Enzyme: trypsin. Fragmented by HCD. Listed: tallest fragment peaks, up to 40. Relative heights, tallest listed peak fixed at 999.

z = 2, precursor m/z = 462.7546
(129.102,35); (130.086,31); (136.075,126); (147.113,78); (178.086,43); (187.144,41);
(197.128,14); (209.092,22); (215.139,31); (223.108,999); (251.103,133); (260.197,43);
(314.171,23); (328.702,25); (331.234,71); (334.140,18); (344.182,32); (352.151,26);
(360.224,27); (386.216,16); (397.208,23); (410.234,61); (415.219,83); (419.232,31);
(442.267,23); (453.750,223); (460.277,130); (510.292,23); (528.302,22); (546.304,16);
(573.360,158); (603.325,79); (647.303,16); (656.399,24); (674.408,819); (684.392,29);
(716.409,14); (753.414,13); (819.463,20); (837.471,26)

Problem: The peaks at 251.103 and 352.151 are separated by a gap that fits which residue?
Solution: Between the peaks lies a gap of 101.048, matching threonine (T), for which the residue mass is 101.048.

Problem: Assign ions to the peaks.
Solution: y1 +K (147.113), y2 +L (260.197), y3 +A (331.234), y4 +E (460.277), y5 +I (573.360), y6 +T (674.408), y7 +Y (837.471), b2 +SY (251.103), b3 +T (352.151), y1-H2O (129.102), y1-NH3 (130.086), y4-H2O (442.267), y6-H2O (656.399), y6-H2O^2 (328.702), y7-H2O (819.463), y7-H2O^2 (410.234), b3-H2O (334.140), b6-H2O (647.303), a2 (223.108), precursor-H2O^2 (453.750), int TI-CO (187.144), int TI-H2O (197.128), int TI (215.139), int IEA (314.171), int TIE (344.182), int TIEA (415.219), Imm-Y (136.075)

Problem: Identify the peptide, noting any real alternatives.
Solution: SYTIEALK, 99%

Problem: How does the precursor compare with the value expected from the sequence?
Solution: A theoretical m/z of 462.7555 puts the error at -1.9 ppm.

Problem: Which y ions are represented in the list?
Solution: y1, y2, y3, y4, y5, y6 and y7.

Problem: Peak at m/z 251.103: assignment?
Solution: At m/z 251.103 the ion is b2, which denotes the first 2 residues (SY), charge 1+.